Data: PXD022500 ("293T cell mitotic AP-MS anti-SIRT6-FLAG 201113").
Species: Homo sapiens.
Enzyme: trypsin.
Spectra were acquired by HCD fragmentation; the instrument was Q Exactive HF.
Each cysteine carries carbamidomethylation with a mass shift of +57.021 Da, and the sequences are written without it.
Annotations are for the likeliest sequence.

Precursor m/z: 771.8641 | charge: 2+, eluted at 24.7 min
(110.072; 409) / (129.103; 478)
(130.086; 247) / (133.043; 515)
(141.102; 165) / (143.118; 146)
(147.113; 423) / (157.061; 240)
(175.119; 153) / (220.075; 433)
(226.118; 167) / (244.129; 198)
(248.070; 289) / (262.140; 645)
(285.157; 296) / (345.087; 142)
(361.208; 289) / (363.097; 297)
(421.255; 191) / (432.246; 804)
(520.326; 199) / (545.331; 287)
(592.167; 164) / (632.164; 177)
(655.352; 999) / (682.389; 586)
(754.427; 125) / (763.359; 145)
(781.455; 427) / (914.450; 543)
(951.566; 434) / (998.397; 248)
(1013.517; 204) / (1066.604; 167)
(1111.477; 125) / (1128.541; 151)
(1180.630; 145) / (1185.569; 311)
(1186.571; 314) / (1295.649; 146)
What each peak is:
147.113	y1 +K
262.140	y2 +D
361.208	y3 +V
432.246	y4 +A
545.331	y5 +I
682.389	y6 +H
781.455	y7 +V
951.566	y9 +GI
1180.630	y11 +ND
1295.649	y12 +D
248.070	b2 +CS
363.097	b3 +D
592.167	b5 +ND
998.397	b9
1111.477	b10 +I
129.103	y1-H2O
130.086	y1-NH3
244.129	y2-H2O
345.087	b3-H2O
632.164	b6-NH3
133.043	a1
220.075	a2
763.359	precursor-NH3 2+
421.255	internal VHIA
110.072	imm(H)
Ranked matches:
  CSDNDGIVHIAVDK - 99%
Modifications: only the fixed ones | Mass error: -0.5 ppm | Bonds covered: 10 of 13 | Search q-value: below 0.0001 | Protein: Inner nuclear membrane protein Man1 (LEMD3, Q9Y2U8) | Location: 814-827 | Species: Homo sapiens | Neutral mass: 1541.714 Da